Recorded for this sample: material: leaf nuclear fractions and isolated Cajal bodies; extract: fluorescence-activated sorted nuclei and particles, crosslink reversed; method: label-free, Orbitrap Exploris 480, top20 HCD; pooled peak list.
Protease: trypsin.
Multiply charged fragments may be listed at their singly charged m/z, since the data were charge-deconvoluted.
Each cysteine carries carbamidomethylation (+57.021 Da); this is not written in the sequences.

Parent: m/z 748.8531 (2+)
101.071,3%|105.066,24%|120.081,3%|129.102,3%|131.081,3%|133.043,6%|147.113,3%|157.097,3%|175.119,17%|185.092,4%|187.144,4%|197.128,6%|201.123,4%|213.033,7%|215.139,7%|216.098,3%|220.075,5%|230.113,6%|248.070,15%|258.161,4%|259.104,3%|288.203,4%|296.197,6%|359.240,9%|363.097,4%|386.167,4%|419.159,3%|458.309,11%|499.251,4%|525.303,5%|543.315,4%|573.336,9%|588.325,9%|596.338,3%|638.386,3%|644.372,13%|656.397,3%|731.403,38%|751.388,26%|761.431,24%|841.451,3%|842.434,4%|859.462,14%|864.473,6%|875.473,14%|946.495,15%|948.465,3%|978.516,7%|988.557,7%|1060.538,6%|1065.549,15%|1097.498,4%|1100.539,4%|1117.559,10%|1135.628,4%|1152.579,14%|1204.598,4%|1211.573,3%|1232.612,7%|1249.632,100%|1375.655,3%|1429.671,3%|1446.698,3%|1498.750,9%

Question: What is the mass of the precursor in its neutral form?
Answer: Neutral mass: 1495.692 Da; formula: (m/z − 1.00728) × 2.

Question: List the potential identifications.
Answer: SCPSSNIYGWVAR (0.99)

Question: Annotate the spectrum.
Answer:
- 175.119: y1 +R
- 588.325: y5
- 751.388: y6 +Y
- 864.473: y7 +I
- 978.516: y8 +N
- 1065.549: y9 +S
- 1152.579: y10 +S
- 1249.632: y11 +P
- 248.070: b2 +SC
- 1232.612: y11-17
- 220.075: a2
- 386.167: internal PSSN
- 499.251: internal PSSNI
- 133.043: imm(C(cam))

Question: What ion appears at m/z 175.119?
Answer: You are looking at y1 at m/z 175.119, which corresponds to the last residue (R), charge 1+.

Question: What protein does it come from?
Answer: Myosin type-2 heavy chain 1-like (LOC104215308, A0A1U7VNB5, Nicotiana sylvestris), residues 203 to 215.